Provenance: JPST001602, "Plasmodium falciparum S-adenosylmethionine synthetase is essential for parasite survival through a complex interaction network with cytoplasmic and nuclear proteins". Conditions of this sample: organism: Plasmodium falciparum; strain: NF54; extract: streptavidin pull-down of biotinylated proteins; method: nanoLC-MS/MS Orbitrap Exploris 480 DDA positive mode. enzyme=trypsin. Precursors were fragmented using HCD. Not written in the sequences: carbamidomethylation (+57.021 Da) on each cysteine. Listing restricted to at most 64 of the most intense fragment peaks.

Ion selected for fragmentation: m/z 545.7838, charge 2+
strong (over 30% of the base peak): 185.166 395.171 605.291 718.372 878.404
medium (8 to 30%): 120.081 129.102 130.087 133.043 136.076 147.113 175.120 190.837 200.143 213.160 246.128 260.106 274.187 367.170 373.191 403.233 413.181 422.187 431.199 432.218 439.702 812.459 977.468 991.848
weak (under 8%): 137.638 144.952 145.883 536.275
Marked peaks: y(1) +R = 175.120; y(2) +V = 274.187; y(3) +E = 403.233; y(5) +SD = 605.291; y(6) +L = 718.372; y(7) +C = 878.404; y(7) 2+ = 439.702; y(8) +V = 977.468; b(2) +IV = 213.160; b(3) +C = 373.191; y(7)-NH3 2+ = 431.199; a(2) = 185.166; VC internal = 260.106; immonium C(cam) = 133.043
Best hit: IVCLSDEVR
Confidence: 99%
Calculated mass: 1089.5488 Da | Error: +3.8 ppm | Cleavages seen: 7 of 8 | Order not shown by the fragments: S5-D6